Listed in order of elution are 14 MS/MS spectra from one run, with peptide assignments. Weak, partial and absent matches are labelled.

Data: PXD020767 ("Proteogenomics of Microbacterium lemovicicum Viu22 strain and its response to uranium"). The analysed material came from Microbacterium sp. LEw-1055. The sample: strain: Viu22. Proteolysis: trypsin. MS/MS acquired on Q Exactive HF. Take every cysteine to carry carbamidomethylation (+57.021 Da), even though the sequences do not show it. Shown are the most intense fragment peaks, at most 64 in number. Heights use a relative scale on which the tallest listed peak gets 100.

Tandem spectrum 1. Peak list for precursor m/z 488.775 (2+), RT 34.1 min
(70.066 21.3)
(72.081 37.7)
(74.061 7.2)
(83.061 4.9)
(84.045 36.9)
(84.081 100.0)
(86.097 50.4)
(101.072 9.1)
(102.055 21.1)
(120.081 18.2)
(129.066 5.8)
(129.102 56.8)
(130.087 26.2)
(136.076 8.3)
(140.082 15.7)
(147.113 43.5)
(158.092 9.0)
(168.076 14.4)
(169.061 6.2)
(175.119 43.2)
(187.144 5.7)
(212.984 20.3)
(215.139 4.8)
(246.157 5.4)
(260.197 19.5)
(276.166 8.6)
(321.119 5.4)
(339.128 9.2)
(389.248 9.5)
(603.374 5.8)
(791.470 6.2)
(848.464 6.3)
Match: QGSTLTLTR [almost certain]
Elemental formula: C40H73N13O15
Theoretical neutral mass: 975.5349 Da
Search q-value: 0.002
Measured neutral mass: 975.535 Da
Peak assignments: y1 +R 175.119; y2 +T 276.166; y3 +L 389.248; y5 +LT 603.374; y7 +ST 791.470; b2-H2O 168.076; b2-NH3 169.061; a1 101.072; a2 158.092; T immonium 74.061; Q-NH3 immonium 84.045; L/I immonium 86.097

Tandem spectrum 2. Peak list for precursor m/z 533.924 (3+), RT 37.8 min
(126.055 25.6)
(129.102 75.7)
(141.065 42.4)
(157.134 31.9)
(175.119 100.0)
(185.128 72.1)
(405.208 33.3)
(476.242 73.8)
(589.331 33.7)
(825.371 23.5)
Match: ADATHVTEADLATER [highly likely]
Elemental formula: C65H106N20O27
Theoretical neutral mass: 1598.7536 Da
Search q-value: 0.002
Measured neutral mass: 1598.750 Da
Peak assignments: y1 +R 175.119; y3 +TE 405.208; y4 +A 476.242; y5 +L 589.331; b8 825.371; int. LA-CO 157.134; int. LA 185.128

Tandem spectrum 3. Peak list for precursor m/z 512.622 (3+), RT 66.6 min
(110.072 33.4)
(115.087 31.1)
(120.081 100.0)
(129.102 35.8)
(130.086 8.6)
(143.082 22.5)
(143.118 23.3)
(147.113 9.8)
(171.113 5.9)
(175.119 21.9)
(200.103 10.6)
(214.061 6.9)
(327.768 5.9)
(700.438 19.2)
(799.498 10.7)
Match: AAGIASEHVLLGLER [highly likely]
Elemental formula: C67H114N20O21
Theoretical neutral mass: 1534.8467 Da
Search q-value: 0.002
Measured neutral mass: 1534.844 Da
Peak assignments: y1 +R 175.119; y6 700.438; y7 +V 799.498; b2 +AA 143.082; b3 +G 200.103; a2 115.087; int. GI-CO 143.118; int. GI 171.113; H immonium 110.072

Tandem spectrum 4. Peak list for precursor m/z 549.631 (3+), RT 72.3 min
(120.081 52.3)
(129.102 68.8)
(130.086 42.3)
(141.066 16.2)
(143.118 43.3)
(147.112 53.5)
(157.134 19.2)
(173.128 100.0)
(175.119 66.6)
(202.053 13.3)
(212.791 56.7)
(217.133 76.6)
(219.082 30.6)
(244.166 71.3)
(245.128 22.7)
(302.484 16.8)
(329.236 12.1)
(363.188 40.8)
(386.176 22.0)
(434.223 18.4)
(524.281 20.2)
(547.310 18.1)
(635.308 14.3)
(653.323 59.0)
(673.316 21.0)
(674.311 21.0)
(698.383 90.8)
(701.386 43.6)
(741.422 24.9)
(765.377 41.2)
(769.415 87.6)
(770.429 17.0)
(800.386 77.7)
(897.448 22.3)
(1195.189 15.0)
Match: VLRAEEAIAM[+15.9949]IASEK [almost certain]
Elemental formula: C70H123N19O24S
Theoretical neutral mass: 1645.8709 Da
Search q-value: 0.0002
Measured neutral mass: 1645.871 Da
Peak assignments: y1 +K 147.112; y3 +SE 363.188; y4 +A 434.223; y5 +I 547.310; y7 +AM[+15.9949] 765.377; b6 698.383; b7 +A 769.415; y1-H2O 129.102; y1-NH3 130.086; y7-CH4SO 701.386; a7 741.422

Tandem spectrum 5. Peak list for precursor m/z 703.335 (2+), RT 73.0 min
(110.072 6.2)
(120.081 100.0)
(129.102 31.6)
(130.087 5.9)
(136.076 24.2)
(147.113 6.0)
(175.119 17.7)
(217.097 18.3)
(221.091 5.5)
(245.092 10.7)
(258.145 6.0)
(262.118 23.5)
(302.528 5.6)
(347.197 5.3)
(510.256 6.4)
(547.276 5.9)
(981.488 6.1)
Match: FNYGAITEYAEK [highly likely]
Elemental formula: C65H92N14O21
Theoretical neutral mass: 1404.6561 Da
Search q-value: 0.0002
Measured neutral mass: 1404.655 Da
Peak assignments: y1 +K 147.113; y3 +AE 347.197; y4 +Y 510.256; y9 981.488; b2 +FN 262.118; y1-H2O 129.102; y1-NH3 130.087; y2-H2O 258.145; b2-NH3 245.092; int. YG 221.091; F immonium 120.081; Y immonium 136.076

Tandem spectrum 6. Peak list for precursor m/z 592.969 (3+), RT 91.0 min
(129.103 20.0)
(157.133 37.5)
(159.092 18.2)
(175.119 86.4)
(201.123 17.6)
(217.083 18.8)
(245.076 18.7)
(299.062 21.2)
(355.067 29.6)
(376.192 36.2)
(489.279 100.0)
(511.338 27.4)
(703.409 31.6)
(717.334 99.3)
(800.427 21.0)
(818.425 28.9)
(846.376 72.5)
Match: RGGMSIDELDTLLNSR [highly likely]
Elemental formula: C72H125N23O27S
Theoretical neutral mass: 1775.8836 Da
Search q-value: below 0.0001
Measured neutral mass: 1775.885 Da
Peak assignments: y1 +R 175.119; y3 +NS 376.192; y4 +L 489.279; y6 +TL 703.409; b7 717.334; b8 +E 846.376; y7-H2O 800.427; int. SI 201.123; int. DT 217.083; int. DE 245.076

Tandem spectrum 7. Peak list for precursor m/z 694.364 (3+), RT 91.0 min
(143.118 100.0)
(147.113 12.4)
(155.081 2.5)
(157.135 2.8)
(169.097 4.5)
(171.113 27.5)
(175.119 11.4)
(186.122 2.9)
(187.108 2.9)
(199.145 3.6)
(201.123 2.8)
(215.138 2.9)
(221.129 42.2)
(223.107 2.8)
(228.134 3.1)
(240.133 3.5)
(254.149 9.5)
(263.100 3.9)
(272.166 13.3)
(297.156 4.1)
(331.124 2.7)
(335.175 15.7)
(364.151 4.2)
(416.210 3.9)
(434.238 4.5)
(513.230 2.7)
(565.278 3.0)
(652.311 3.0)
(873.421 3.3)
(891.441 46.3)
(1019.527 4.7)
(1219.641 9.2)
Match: GITFDTGGLSLKPAASMVGMK [highly likely]
Elemental formula: C91H153N23O28S2
Theoretical neutral mass: 2080.0697 Da
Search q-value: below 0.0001
Measured neutral mass: 2080.070 Da
Peak assignments: y1 +K 147.113; y3 +GM 335.175; y4 +V 434.238; y5 +M 565.278; y6 +S 652.311; y9 +PAA 891.441; y10 +K 1019.527; y12 +SL 1219.641; b2 +GI 171.113; y9-H2O 873.421; b3-H2O 254.149; a2 143.118; int. PA 169.097; int. LS 201.123; int. IT 215.138; int. GGL 228.134; int. PAA 240.133; int. FD 263.100; int. DTGG 331.124; int. TFD 364.151

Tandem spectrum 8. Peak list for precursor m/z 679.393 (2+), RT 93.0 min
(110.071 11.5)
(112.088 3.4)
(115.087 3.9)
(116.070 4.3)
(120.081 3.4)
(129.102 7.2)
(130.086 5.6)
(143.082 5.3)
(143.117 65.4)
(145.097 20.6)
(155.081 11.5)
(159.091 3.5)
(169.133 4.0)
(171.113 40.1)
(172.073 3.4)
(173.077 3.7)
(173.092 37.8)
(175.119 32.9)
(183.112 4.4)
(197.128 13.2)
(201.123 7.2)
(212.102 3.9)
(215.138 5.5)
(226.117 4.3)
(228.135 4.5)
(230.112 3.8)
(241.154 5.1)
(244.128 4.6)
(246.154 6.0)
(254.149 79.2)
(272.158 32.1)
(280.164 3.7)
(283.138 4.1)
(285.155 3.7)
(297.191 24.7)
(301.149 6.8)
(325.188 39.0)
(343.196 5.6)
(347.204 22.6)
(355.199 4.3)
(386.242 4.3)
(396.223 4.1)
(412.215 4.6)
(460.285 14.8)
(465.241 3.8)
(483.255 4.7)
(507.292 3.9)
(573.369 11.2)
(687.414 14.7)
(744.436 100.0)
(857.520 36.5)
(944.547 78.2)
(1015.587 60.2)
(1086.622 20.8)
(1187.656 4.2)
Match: GLTAASLGNLLTAR [almost certain]
Elemental formula: C58H104N18O19
Theoretical neutral mass: 1356.7725 Da
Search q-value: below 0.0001
Measured neutral mass: 1356.771 Da
Peak assignments: y1 +R 175.119; y2 +A 246.154; y3 +T 347.204; y4 +L 460.285; y5 +L 573.369; y6 +N 687.414; y7 +G 744.436; y8 +L 857.520; y9 +S 944.547; y10 +A 1015.587; y11 +A 1086.622; y12 +T 1187.656; b2 +GL 171.113; b3 +T 272.158; b4 +A 343.196; b3-H2O 254.149; b4-H2O 325.188; b5-H2O 396.223; b6-H2O 483.255; a2 143.117; int. AA-CO 115.087; int. AA 143.082; int. TA-CO 145.097; int. TA-H2O 155.081; int. TA 173.092; int. SL-H2O 183.112; int. LT-H2O 197.128; int. SL 201.123; int. AAS-H2O 212.102; int. LT 215.138; int. TAA-H2O 226.117; int. NL 228.135; int. AAS 230.112; int. TAA 244.128; int. LGN 285.155; R-NH3 immonium 112.088

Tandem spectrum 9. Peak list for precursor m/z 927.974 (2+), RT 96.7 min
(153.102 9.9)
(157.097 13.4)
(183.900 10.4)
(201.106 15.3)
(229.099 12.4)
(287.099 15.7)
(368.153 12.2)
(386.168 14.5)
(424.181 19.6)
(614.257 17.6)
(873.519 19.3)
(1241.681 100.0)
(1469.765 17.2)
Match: VGGGDPMPAAEALAAASLTR [about even]
Measured neutral mass: 1853.933 Da
Peak assignments: y9 873.519; y13 1241.681; y15 +PM 1469.765; b2 +VG 157.097; b5 +GGD 386.168; b7 +PM 614.257; b5-H2O 368.153; int. PM-CO 201.106; int. PM 229.099; int. GGGD 287.099

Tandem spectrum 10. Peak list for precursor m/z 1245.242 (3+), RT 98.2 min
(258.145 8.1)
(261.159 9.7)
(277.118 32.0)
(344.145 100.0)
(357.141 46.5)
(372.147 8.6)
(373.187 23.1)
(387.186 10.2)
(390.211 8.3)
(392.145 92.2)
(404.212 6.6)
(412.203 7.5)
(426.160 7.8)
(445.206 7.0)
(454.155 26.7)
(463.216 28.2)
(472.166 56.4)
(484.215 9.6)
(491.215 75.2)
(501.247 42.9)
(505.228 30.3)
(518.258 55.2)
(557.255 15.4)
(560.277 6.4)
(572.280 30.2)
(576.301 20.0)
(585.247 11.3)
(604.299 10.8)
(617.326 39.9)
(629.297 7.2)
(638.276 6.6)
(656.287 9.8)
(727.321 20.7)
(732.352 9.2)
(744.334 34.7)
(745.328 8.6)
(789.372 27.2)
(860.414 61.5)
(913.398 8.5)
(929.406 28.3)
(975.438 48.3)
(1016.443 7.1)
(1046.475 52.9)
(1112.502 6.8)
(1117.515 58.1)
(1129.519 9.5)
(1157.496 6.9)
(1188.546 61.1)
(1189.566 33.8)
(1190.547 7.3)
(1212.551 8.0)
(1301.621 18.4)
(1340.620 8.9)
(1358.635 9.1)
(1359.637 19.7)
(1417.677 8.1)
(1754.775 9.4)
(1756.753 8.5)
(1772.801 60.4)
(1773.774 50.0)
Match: VDEFIPQFQAGDGQSLTQPGSDDIAAADAGDVNQEK [highly likely]
Elemental formula: C158H241N43O62
Theoretical neutral mass: 3732.7027 Da
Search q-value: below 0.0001
Measured neutral mass: 3732.704 Da
Peak assignments: y3 +QEK 404.212; y4 +N 518.258; y5 +V 617.326; y6 +D 732.352; y7 +G 789.372; y8 +A 860.414; y9 +D 975.438; y10 +A 1046.475; y11 +A 1117.515; y12 +A 1188.546; y13 +I 1301.621; y18 1772.801; b3 +VDE 344.145; b4 +F 491.215; b5 +I 604.299; y2-H2O 258.145; y3-NH3 387.186; y18-H2O 1754.775; a4 463.216; a5 576.301; int. FI 261.159; int. EF 277.118; int. PGSD 357.141; int. PQF 373.187; int. DEF 392.145; int. PGSDD 472.166; int. PQFQ 501.247; int. DEFI 505.228; int. PQFQA 572.280

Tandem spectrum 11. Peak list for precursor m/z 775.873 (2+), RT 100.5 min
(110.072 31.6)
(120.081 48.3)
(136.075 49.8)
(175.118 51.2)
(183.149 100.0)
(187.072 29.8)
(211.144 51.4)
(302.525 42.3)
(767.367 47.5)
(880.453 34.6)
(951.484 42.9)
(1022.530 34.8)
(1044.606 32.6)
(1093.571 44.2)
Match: DGVDAAAALFAESTGR [highly likely]
Elemental formula: C65H103N19O25
Theoretical neutral mass: 1549.7372 Da
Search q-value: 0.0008
Measured neutral mass: 1549.731 Da
Peak assignments: y1 +R 175.118; y7 767.367; y8 +L 880.453; y9 +A 951.484; y10 +A 1022.530; y11 +A 1093.571; int. DA 187.072; F immonium 120.081

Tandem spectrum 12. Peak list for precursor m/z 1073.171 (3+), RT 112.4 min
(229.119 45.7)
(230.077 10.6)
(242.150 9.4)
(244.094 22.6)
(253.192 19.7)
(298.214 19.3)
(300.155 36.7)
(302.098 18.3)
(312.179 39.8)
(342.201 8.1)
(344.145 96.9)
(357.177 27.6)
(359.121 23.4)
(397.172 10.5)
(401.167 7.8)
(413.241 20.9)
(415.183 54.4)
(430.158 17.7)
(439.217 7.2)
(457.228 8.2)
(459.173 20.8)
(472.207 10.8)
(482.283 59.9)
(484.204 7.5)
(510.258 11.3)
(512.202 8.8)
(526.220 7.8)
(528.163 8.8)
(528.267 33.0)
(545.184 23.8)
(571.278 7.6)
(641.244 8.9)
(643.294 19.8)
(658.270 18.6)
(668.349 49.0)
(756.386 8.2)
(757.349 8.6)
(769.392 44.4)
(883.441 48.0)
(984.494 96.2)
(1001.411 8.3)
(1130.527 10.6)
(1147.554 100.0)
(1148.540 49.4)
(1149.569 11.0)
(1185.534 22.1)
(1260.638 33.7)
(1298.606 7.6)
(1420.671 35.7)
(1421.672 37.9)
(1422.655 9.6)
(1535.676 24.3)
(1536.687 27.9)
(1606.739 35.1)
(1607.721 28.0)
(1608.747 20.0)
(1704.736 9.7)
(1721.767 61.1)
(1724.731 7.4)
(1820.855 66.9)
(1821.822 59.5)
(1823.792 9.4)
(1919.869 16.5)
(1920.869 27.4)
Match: IALDDLDADNELVVDADCLYTNTGEGLHR [almost certain]
Elemental formula: C135H213N37O52S
Theoretical neutral mass: 3216.4881 Da
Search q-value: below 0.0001
Measured neutral mass: 3216.491 Da
Peak assignments: y2 +HR 312.179; y4 +GL 482.283; y6 +GE 668.349; y7 +T 769.392; y8 +N 883.441; y9 +T 984.494; y10 +Y 1147.554; y11 +L 1260.638; y12 +C 1420.671; y13 +D 1535.676; y14 +A 1606.739; y15 +D 1721.767; y16 +V 1820.855; y17 +V 1919.869; b3 +IAL 298.214; b4 +D 413.241; b5 +D 528.267; b7 +LD 756.386; b11 1185.534; b12 +L 1298.606; y10-NH3 1130.527; y15-NH3 1704.736; b5-H2O 510.258; int. LD 229.119; int. DN 230.077; int. NE 244.094; int. ALD 300.155; int. DAD 302.098; int. ELV 342.201; int. LDD 344.145; int. NEL 357.177; int. DNE 359.121; int. VDAD 401.167; int. ALDD 415.183; int. ADNE 430.158; int. LDDL 457.228; int. DDLD 459.173; int. DNEL 472.207; y12 isotope 1421.672; y13 isotope 1536.687; y17 isotope 1920.869

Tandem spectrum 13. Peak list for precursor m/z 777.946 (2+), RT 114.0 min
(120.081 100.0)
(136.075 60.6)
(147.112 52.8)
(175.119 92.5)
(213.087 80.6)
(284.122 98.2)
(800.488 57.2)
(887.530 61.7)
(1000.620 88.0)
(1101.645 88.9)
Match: VPDAATLSSALAVLAR [highly likely]
Elemental formula: C68H119N19O22
Theoretical neutral mass: 1553.8777 Da
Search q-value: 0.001
Measured neutral mass: 1553.877 Da
Peak assignments: y1 +R 175.119; y8 800.488; y9 +S 887.530; y10 +L 1000.620; y11 +T 1101.645; int. PD 213.087; int. PDA 284.122

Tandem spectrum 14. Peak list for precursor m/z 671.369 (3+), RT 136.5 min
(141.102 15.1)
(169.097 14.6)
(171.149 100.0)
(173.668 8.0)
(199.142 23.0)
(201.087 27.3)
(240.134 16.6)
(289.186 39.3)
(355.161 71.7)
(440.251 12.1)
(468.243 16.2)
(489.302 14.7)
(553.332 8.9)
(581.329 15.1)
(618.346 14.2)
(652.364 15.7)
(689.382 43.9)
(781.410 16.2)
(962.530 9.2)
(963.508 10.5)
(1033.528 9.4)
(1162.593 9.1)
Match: VVPAADLLAEASSVAESIAAK [highly likely]
Elemental formula: C88H150N22O31
Theoretical neutral mass: 2011.0837 Da
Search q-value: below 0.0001
Measured neutral mass: 2011.085 Da
Peak assignments: y3 +AAK 289.186; y5 +SI 489.302; y6 +E 618.346; y7 +A 689.382; y12 1162.593; b2 +VV 199.142; a2 171.149; int. PA-CO 141.102; int. PA 169.097; int. AE 201.087; int. PAA 240.134; int. PAAD 355.161; int. PAADL 468.243; int. PAADLL 581.329